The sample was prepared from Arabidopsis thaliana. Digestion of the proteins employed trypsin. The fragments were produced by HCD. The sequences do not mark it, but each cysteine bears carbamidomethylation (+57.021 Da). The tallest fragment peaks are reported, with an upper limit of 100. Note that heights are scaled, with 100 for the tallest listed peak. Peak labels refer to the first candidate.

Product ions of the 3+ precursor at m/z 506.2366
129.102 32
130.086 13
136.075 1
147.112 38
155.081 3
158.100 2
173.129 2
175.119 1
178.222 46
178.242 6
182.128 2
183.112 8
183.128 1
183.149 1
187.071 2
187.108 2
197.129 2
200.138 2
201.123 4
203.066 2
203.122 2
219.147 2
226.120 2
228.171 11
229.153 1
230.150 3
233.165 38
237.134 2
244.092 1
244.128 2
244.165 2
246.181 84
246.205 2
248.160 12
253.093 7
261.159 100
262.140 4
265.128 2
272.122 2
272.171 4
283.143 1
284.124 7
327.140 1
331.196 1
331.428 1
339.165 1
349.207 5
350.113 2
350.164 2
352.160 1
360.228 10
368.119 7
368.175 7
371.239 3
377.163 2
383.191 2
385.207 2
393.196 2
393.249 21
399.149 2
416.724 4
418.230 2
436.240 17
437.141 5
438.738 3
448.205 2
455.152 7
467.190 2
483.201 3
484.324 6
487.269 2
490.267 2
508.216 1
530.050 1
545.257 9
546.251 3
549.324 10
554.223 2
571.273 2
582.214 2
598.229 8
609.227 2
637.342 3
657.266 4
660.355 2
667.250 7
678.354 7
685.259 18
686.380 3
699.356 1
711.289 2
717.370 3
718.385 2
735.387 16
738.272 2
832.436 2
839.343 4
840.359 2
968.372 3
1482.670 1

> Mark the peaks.
147.112 y_1 +K | 248.160 y_2 +T | 349.207 y_3 +T | 436.240 y_4 +S | 549.324 y_5 +I | 735.387 y_7 +GE | 832.436 y_8 +P | 416.724 y_8²⁺ | 368.175 b_3 +MVH | 483.201 b_4 +D | 598.229 b_5 +D | 685.259 b_6 +S | 968.372 b_9 +PGE | 129.102 y_1-H2O | 130.086 y_1-NH3 | 230.150 y_2-H2O | 331.196 y_3-H2O | 418.230 y_4-H2O | 660.355 y_6-H2O | 717.370 y_7-H2O | 350.164 b_3-H2O | 667.250 b_6-H2O | 203.122 a_2 | 657.266 a_6 | 284.124 int. PGE | 352.160 int. VHD | 368.119 int. HDD | 455.152 int. HDDS | 467.190 int. VHDD

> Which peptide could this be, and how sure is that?
MVHDDSPGEISTTK [confident, 99%]